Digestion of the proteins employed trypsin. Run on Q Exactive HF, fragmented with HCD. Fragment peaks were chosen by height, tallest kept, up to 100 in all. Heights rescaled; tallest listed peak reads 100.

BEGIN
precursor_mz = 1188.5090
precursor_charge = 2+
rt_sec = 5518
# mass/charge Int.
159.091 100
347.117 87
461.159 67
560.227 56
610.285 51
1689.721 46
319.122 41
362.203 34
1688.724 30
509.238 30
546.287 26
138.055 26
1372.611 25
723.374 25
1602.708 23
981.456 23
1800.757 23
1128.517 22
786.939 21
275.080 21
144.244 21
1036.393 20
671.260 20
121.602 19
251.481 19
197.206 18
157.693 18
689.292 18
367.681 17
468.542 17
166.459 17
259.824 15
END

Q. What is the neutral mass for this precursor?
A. Mass (neutral) 2375.003 Da, computed as (m/z − 1.00728) × 2.

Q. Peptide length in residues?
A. Peptide length = 19 residues.

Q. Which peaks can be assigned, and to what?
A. y3 at 362.20, y4 at 509.24, y5 at 610.29, y6 at 723.37, y8 at 981.46, y9 at 1128.52, y14 at 1688.72, b2 at 347.12, b3 at 461.16, b4 at 560.23, y5-CH4SO at 546.29, b5-NH3 at 671.26, a2 at 319.12, int. C[+57.0215]N at 275.08, imm. W at 159.09, y14 isotope at 1689.72

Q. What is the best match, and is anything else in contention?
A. WC[+57.0215]NVQSTQDEFEELTM[+15.9949]SQK (0.99)

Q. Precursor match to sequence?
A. The m/z calculates to 1188.5096, so the error is -0.5 ppm.

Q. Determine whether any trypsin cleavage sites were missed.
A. Missed sites: 0.